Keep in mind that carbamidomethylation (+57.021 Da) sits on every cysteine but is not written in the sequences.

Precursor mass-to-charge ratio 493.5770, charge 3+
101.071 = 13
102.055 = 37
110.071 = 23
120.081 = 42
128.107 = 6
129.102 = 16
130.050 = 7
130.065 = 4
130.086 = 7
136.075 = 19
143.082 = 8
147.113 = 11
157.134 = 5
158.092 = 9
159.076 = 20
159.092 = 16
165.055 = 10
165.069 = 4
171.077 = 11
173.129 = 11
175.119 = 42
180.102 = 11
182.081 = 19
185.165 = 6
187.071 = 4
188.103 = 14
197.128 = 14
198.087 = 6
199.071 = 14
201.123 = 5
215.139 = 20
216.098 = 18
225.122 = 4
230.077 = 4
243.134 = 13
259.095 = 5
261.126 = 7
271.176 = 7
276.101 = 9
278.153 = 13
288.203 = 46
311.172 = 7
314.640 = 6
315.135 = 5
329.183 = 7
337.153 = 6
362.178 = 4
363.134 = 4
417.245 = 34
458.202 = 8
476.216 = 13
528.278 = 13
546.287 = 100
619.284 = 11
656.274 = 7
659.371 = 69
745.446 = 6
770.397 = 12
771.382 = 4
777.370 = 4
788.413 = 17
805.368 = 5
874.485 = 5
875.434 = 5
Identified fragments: imm(Q) 101.071; imm(E) 102.055; y1-NH3 158.092; y1 175.119; a2 188.103; int(TL-H2O) 197.128; b2-H2O 198.087; b2-NH3 199.071; int(TL) 215.139; b2 216.098; int(EI-H2O) 225.122; int(EI) 243.134; int(LM[Oxidation]) 261.126; y2-NH3 271.176; int(M[Oxidation]Q) 276.101; y2 288.203; b3-H2O 311.172; b3 329.183; int(M[Oxidation]QS) 363.134; y3 417.245; b4-H2O 458.202; b4 476.216; y4-H2O 528.278; y4 546.287; y5 659.371; y6-H2O 770.397; y6-NH3 771.382; y6 788.413
First choice: NTLM[Oxidation]QSEIEELR
Match probability: 0.99
PTMs: oxidation on M4 | Mass error: +0.6 ppm | Explained intensity: 62% | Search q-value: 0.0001 | Neutral mass: 1477.709 Da | Order taken from the database: N1-T2, Q5-S6

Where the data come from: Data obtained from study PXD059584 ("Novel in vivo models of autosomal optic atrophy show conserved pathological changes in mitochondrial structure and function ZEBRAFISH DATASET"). The specimen is from Danio rerio. The sample: material: larval heads. Protease: trypsin. Instrument | Q Exactive. Charge deconvolution was applied to those fragments whose charge was readable.